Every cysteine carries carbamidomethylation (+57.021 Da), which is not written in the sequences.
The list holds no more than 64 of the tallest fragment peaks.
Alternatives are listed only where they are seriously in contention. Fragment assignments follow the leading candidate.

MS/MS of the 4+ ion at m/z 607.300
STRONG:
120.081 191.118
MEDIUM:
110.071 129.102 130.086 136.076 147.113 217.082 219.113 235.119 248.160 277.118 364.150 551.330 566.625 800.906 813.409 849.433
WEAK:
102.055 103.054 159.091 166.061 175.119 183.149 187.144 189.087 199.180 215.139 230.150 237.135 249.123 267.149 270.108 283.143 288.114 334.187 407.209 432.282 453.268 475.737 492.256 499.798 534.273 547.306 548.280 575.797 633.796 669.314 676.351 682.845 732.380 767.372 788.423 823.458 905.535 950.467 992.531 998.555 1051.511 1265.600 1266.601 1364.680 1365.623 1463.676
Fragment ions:
imm. E 102.055
imm. H 110.071
imm. F 120.081
y1-H2O 129.102
y1-NH3 130.086
y1 147.113
internal-LT-CO 187.144
internal-SE-CO 189.087
a2 191.118
internal-LT 215.139
internal-SE 217.082
b2 219.113
y2-H2O 230.150
internal-PH 235.119
internal-HV 237.135
y2 248.160
internal-EF-CO 249.123
internal-EF 277.118
internal-PHV 334.187
internal-SEF 364.150
y7²⁺ 407.209
y4 432.282
y8²⁺ 475.737
y14³⁺ 534.273
y5 547.306
internal-PHVVD 548.280
y15³⁺ 566.625
y10²⁺ 575.797
y6 676.351
y12²⁺ 682.845
y13²⁺ 732.380
y14²⁺ 800.906
y7 813.409
y15²⁺ 849.433
y8 950.467
y9 1051.511
y11 1265.600
y11 13C 1266.601
y12 1364.680
Possible peptides:
1. FASEFFPHVVDVTHHEDALTK (firm)
Molecular formula: C112H160N28O33 | Intensity explained: 80% | Protein match: Metalloreductase STEAP2 (STEAP2, Q8NFT2) | Location: 65-85 | Species: Homo sapiens | Observed mass: 2425.171 Da

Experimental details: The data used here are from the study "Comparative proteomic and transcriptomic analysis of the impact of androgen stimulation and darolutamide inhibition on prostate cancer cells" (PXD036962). Source species: Homo sapiens. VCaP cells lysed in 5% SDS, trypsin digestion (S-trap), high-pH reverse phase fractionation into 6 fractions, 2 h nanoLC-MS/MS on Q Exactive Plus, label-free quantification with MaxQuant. Sample details: strain: VCaP; material: prostate cancer cell line. Cleaved with trypsin. Peptides were fragmented with HCD and the spectra were recorded on Q Exactive Plus.